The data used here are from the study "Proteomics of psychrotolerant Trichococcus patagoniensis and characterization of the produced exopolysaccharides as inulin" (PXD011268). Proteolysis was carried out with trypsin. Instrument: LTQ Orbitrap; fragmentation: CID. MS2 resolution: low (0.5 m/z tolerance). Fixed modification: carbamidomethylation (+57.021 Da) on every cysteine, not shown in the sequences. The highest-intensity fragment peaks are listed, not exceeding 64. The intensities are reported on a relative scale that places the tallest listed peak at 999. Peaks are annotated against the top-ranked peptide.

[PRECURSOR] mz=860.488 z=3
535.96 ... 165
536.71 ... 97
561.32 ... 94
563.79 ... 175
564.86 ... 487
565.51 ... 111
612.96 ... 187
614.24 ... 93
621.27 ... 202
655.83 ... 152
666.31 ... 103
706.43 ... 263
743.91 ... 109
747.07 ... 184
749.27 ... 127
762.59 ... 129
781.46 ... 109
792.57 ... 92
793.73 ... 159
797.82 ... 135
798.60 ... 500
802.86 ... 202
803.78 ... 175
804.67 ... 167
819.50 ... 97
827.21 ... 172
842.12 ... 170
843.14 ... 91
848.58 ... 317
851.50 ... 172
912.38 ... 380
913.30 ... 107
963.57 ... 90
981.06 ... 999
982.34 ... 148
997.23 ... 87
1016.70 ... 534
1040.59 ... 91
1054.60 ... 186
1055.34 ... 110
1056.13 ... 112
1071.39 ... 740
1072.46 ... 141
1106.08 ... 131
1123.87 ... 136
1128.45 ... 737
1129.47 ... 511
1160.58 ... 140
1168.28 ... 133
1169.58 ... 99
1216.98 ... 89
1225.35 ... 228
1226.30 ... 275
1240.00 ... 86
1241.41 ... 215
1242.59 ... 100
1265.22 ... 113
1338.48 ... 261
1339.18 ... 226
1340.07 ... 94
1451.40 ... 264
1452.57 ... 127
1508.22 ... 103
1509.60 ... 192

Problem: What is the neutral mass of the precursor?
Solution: Result 2578.442 Da; calc: (m/z − 1.00728) × 3.

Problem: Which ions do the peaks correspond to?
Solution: y5 = 561.32 | y12^2 = 564.86 | y13^2 = 621.27 | y15^2 = 706.43 | y24^3 = 798.60 | y17^2 = 819.50 | y19^2 = 912.38 | y20^2 = 981.06 | y21^2 = 1016.70 | b10 = 1055.34 | y11 = 1071.39 | y11 13C = 1072.46 | y23^2 = 1123.87 | y12 = 1128.45 | y12 13C = 1129.47 | b24^2 = 1160.58 | b11 = 1168.28 | b25^2 = 1216.98 | b12 = 1225.35 | y13 = 1241.41 | y13 13C = 1242.59 | b13 = 1338.48 | b14 = 1451.40 | b14 13C = 1452.57

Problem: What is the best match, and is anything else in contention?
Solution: VSFDVAHGEILGIIGPNGGGKSTLLK
Confidence in the match: 0.99

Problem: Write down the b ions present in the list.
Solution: b10, b11, b12, b13, b14, b24 and b25.

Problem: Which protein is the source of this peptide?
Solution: Zinc transport system ATP-binding protein (C8U37_10215, A0A2T5IQ06), residues 24 to 49.

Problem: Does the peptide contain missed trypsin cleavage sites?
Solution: 1, namely after K21.

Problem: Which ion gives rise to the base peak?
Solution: Assignment for m/z 981.06: y20^2, i.e. the last 20 residues (HGEILGIIGPNGGGKSTLLK), charge 2+.